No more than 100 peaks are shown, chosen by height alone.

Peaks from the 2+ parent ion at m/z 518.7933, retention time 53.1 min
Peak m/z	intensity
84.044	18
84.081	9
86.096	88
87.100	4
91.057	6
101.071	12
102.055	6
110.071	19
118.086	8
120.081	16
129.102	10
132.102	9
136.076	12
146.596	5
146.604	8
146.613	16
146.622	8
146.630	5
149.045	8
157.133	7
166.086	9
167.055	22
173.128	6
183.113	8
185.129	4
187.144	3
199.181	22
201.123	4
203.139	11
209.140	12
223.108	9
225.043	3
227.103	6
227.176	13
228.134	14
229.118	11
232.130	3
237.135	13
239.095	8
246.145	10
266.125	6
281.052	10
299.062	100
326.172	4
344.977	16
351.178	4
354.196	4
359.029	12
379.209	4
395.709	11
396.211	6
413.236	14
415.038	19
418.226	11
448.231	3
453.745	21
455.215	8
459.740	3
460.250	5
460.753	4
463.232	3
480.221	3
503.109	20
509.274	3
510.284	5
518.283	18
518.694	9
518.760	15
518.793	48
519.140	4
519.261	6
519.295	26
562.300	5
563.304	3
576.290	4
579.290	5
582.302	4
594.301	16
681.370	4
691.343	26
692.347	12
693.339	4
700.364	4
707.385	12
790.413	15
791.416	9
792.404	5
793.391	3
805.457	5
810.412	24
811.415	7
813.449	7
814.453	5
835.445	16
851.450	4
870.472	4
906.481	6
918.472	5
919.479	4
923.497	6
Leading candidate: ILEVNHVNV
Probability correct: 0.99
PTMs: none
Calculated mass: 1035.5713 Da
Backbone bonds with an ion: 6 of 8
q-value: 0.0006
From protein: Sorting nexin-27 (SNX27, Q96L92)
Taxon: Homo sapiens
Order not shown by the fragments: N5-V7
Fragment annotation:
* 118.086 = y1 +V
* 232.130 = y2 +N
* 582.302 = y5 +NHV
* 681.370 = y6 +V
* 810.412 = y7 +E
* 923.497 = y8 +L
* 227.176 = b2 +IL
* 805.457 = b7
* 460.250 = b8²⁺ +N
* 792.404 = y7-H2O
* 793.391 = y7-NH3
* 199.181 = a2
* 510.284 = precursor-NH3²⁺
* 518.793 = precursor²⁺
* 351.178 = int(VNH)
* 480.221 = int(EVNH)
* 84.044 = imm E-H2O
* 86.096 = imm L/I
* 102.055 = imm E
* 110.071 = imm H
* 87.100 = imm L/I M+1
* 460.753 = b8²⁺ M+1
* 519.295 = precursor²⁺ M+1
* 811.415 = y7 M+1

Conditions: Sample organism: Homo sapiens. Sample conditions: run type: fraction series; strain: SK-N-MC expressing HLA-A*02:01; material: cells; health: Ewing sarcoma; treatment: interferon gamma; dose: 100 IU/mL; time: 24 h; extract: HLA class I peptides (bb7.2 immunoprecipitation); fraction: 8. Was there a digestion step? No, the peptides were measured without protease treatment. Which instrument and fragmentation? Orbitrap Fusion and HCD.